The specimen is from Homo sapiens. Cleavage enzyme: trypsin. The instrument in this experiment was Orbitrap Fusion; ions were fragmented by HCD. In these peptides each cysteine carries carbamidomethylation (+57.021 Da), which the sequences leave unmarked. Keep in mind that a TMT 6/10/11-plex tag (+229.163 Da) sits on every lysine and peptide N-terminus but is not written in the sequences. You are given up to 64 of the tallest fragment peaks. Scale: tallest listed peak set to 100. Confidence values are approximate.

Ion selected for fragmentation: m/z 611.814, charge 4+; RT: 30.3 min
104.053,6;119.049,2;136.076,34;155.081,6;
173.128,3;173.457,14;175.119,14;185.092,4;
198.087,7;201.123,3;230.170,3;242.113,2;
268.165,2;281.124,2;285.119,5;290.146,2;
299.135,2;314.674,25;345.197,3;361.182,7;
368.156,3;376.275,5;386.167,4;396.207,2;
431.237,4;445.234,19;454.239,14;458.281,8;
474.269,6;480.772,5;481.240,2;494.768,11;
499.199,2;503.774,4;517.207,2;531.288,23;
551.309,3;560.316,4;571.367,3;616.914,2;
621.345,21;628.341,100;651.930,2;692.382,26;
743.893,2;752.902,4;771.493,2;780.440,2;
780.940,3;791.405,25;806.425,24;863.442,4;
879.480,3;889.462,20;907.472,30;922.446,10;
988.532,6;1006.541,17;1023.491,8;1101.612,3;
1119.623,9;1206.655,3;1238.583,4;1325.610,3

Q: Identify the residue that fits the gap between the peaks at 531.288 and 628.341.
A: The separation is 97.053, consistent with proline (P) at residue mass 97.053.

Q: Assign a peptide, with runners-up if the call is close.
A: DLYANTVLSGGTTMYPGIADR [99%]

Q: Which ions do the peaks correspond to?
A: 104.05 [imm M], 136.08 [imm Y], 155.08 [internal PG], 173.13 [internal TV-28], 175.12 [y(1)], 201.12 [internal TV], 230.17 [tag ion], 268.17 [internal PGI], 290.15 [y(2)], 314.67 [y(6)^2], 345.20 [b(1)], 361.18 [y(3)], 396.21 [y(7)^2], 458.28 [b(2)], 474.27 [y(4)], 531.29 [y(5)], 621.35 [b(3)], 628.34 [y(6)], 692.38 [b(4)], 791.41 [y(7)], 806.43 [b(5)], 879.48 [a(6)], 889.46 [b(6)-18], 907.47 [b(6)], 922.45 [y(8)], 988.53 [b(7)-18], 1006.54 [b(7)], 1023.49 [y(9)], 1101.61 [b(8)-18], 1119.62 [b(8)], 1206.66 [b(9)], 1238.58 [y(12)], 1325.61 [y(13)]

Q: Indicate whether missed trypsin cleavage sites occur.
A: No, none.

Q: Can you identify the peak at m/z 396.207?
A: At m/z 396.207 the ion is y(7)^2, which denotes the last 7 residues (YPGIADR), charge 2+.